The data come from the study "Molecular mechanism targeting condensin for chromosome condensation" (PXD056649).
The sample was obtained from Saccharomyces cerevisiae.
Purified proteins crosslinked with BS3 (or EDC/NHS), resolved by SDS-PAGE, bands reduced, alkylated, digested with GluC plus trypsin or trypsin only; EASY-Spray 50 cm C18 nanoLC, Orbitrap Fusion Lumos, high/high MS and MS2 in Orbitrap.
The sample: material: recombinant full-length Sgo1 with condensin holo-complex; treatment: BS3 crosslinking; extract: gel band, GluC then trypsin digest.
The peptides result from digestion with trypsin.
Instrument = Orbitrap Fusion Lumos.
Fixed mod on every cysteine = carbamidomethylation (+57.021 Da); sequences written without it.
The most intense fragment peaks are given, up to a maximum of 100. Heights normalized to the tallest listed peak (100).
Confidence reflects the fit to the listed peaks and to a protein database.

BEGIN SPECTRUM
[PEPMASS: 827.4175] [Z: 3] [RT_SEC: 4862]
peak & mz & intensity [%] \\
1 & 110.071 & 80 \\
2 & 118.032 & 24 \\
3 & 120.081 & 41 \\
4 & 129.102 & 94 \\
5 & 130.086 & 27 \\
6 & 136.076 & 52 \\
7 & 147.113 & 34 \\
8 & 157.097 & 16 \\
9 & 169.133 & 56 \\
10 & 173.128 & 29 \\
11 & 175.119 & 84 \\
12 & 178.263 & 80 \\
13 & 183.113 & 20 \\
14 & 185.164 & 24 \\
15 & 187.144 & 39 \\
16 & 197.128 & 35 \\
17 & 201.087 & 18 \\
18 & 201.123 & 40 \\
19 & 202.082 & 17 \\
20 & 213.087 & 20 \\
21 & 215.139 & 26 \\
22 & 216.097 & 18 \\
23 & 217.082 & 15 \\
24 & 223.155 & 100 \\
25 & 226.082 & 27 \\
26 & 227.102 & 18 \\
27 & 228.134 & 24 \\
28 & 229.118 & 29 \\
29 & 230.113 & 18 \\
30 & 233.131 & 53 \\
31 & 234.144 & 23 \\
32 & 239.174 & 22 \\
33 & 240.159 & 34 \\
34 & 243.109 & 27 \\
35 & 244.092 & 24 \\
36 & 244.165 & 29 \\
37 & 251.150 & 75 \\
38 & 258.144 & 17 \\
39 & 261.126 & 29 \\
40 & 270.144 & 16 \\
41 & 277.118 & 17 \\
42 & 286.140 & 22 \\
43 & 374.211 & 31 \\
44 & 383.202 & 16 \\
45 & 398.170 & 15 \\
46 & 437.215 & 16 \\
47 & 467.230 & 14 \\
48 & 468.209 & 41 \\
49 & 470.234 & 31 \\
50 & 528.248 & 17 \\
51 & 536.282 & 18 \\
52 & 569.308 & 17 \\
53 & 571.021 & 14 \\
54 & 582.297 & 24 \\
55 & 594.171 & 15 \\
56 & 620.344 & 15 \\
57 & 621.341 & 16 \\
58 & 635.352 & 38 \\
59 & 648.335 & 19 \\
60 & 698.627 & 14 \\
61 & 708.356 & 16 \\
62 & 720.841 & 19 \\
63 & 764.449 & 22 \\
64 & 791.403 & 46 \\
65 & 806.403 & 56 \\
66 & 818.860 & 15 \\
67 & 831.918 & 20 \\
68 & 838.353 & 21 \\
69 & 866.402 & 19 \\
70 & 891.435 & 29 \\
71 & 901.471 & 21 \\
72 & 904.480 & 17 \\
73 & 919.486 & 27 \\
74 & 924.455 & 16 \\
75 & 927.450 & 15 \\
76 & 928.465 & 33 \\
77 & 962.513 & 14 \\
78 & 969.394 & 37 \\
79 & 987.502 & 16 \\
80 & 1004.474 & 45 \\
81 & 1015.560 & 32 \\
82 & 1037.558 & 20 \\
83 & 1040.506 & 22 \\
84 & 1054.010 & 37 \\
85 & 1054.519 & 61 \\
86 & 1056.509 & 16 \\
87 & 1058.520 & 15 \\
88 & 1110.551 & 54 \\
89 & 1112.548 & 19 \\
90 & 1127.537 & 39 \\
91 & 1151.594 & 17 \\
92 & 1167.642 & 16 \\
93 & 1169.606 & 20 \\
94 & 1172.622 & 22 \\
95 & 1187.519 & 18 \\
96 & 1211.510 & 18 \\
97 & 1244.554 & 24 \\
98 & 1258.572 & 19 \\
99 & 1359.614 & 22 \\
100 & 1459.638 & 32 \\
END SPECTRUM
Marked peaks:
y1 +R	175.119
y6	791.403
y7 +H	928.465
y9 +LQ	1169.606
y13²⁺	831.918
y15²⁺ +NA	924.455
y16²⁺ +C	1004.474
y17²⁺ +V	1054.010
y18²⁺ +L	1110.551
b2 +M[Oxidation]I	261.126
b3 +L	374.211
y9-H2O	1151.594
b2-CH4SO	197.128
b5-CH4SO	569.308
a2	233.131
immonium H	110.071
immonium Y	136.076
y17²⁺ isotope	1054.519
Potential peptides: {"M[Oxidation]ILVCNAIQHDLQHPNEYIR": "good, 90%"}
PTMs: oxidation on M1
Precursor error: +8.3 ppm
Intensity explained: 25%
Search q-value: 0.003
Protein match: Coatomer subunit beta (SEC26, P41810)
Organism: Saccharomyces cerevisiae
Peptide ends: one end was not made by the enzyme
Order taken from the database: M1-I2, N6-A7, I8-D11, L12-Q13, P15-I19